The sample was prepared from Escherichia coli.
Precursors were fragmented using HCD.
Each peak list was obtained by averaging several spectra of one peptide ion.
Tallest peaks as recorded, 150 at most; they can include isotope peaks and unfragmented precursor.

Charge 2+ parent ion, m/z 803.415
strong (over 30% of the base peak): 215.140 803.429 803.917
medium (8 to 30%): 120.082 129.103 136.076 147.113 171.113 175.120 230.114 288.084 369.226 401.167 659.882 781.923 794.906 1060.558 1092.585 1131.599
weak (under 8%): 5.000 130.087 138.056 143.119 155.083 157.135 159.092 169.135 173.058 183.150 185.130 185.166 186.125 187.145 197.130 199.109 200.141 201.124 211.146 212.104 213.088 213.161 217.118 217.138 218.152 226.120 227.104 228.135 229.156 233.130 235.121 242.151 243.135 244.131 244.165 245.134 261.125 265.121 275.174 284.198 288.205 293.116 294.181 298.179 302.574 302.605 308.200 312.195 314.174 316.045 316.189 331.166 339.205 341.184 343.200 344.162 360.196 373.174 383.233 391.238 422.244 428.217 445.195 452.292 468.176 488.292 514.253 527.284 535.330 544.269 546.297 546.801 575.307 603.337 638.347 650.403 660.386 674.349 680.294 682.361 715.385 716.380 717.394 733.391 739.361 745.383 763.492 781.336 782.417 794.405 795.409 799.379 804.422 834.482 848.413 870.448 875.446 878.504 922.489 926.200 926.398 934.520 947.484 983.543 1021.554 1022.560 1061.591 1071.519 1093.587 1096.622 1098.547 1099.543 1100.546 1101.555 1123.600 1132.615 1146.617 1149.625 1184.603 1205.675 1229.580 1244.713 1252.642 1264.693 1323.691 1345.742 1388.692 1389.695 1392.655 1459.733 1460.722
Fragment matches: 120.082 (imm. F), 129.103 (y_1-18), 130.087 (y_1-17), 147.113 (y_1), 173.058 (b_1), 200.141 (y_2-18), 201.124 (y_2-17), 218.152 (y_2), 275.174 (y_3), 288.084 (b_2), 373.174 (a_3), 401.167 (b_3), 422.244 (y_4), 514.253 (b_4), 535.330 (y_5), 546.801 (y_11^2+), 603.337 (y_12^2+), 659.882 (y_13^2+), 660.386 (y_13^2+ isotope), 717.394 (y_14^2+), 794.906 (p-17^2+), 795.409 (p-17^2+ isotope), 803.429 (p^2+), 803.917 (p^2+ isotope), 804.422 (p^2+ 2nd isotope), 934.520 (y_9), 1021.554 (y_10), 1022.560 (y_10 isotope), 1071.519 (b_10), 1092.585 (y_11), 1093.587 (y_11 isotope), 1184.603 (b_11), 1205.675 (y_12), 1388.692 (b_13), 1389.695 (b_13 isotope), 1459.733 (b_14), 1460.722 (b_14 isotope)
Plausible peptides:
1) [+43.0058]-EDLLASGRGELFGAK [0.99]
Modifications: carbamylation on the N-terminus; Backbone bonds with an ion: 11 of 14; Species: Escherichia coli; Order taken from the database: G7-E10